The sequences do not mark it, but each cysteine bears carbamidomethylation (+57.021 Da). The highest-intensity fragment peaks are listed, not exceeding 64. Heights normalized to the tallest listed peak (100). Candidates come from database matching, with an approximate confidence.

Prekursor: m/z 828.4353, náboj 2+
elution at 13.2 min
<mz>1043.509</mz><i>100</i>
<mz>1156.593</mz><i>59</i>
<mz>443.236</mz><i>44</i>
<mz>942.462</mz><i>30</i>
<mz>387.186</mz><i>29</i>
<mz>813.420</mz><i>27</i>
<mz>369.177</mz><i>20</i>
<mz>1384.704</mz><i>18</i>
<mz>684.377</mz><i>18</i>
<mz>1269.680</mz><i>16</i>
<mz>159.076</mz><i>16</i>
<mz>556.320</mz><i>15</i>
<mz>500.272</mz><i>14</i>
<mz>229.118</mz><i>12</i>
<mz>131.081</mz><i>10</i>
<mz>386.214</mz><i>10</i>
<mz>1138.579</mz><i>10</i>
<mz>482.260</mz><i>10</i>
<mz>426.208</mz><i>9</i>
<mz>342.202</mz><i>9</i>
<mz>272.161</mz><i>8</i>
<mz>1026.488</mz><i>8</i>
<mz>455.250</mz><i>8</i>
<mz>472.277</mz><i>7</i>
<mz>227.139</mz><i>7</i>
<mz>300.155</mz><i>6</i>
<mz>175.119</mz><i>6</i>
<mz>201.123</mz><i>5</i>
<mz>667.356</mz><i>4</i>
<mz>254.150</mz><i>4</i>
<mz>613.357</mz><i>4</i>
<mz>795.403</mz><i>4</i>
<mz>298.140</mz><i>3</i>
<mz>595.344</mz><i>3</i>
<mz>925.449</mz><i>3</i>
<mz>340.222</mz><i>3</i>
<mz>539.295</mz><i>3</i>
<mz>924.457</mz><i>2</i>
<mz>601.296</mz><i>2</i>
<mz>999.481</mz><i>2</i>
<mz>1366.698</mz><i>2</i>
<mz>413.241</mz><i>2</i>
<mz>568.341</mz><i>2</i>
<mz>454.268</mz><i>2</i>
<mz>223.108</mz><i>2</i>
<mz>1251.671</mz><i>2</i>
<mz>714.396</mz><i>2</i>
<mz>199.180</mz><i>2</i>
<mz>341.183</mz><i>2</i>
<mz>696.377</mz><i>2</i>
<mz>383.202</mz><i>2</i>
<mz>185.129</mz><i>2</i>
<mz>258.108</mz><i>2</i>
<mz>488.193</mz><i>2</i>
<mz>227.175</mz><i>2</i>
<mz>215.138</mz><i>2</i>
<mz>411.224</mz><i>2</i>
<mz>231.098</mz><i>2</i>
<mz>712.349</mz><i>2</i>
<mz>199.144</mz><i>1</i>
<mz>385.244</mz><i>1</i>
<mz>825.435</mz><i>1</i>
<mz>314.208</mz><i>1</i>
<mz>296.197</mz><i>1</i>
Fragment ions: 175.119 -> y1 +R, 386.214 -> y3 +PN, 443.236 -> y4 +G, 556.320 -> y5 +I, 684.377 -> y6 +Q, 813.420 -> y7 +E, 942.462 -> y8 +E, 1043.509 -> y9 +T, 1156.593 -> y10 +L, 1269.680 -> y11 +L, 1384.704 -> y12 +D, 159.076 -> b2 +SA, 272.161 -> b3 +L, 387.186 -> b4 +D, 500.272 -> b5 +L, 613.357 -> b6 +L, 714.396 -> b7 +T, 426.208 -> y4-NH3, 539.295 -> y5-NH3, 667.356 -> y6-NH3, 795.403 -> y7-H2O, 924.457 -> y8-H2O, 1026.488 -> y9-NH3, 1138.579 -> y10-H2O, 1251.671 -> y11-H2O, 1366.698 -> y12-H2O, 254.150 -> b3-H2O, 369.177 -> b4-H2O, 482.260 -> b5-H2O, 595.344 -> b6-H2O, 825.435 -> b8-H2O, 131.081 -> a2, 472.277 -> a5, 185.129 -> int. AL, 199.180 -> int. LL-CO, 201.123 -> int. LD-CO, 215.138 -> int. LT, 227.175 -> int. LL, 229.118 -> int. LD, 231.098 -> int. TE, 258.108 -> int. EQ, 300.155 -> int. ALD, 342.202 -> int. LDL, 413.241 -> int. ALDL
Matches:
- SALDLLTEEQIGPNR [very strong, 99%]
Chemical formula: C70H118N20O26; Precursor error: +2.1 ppm; Bonds covered: 12 of 14; Measured neutral mass: 1654.856 Da; Order not shown by the fragments: S1-A2, P13-N14

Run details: Protease for the digest: trypsin. MS used: Orbitrap Fusion Lumos.